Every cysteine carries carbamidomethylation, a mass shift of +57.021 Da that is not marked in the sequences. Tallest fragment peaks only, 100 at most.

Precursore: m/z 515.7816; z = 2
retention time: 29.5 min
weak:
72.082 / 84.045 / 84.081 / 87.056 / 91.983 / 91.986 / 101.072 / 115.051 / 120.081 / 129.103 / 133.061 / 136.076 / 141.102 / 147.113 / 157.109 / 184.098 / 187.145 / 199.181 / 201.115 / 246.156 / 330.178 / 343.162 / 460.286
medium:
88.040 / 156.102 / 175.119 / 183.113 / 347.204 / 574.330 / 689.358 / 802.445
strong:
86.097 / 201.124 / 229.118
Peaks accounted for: imm L/I at 86.10, imm N at 87.06, a1 at 88.04, y1-18 at 157.11, y1 at 175.12, a2 at 201.12, b2 at 229.12, y2 at 246.16, y3-17 at 330.18, LDN internal at 343.16, y3 at 347.20, y4 at 460.29, y5 at 574.33, y6 at 689.36, y7 at 802.45
Best candidate: DILDNITAR (99%)
Molecular formula: C43H75N13O16 | Calculated mass: 1029.5455 Da | Matched intensity: 83% | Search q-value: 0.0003 | Taxon: Vibrio anguillarum | Residues the ladder does not order: D1-I2

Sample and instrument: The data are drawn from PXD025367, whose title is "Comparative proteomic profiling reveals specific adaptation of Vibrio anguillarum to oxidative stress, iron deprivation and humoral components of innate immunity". The sample was obtained from Vibrio anguillarum. The digest was prepared with trypsin. Instrument: Q Exactive; fragmentation: HCD.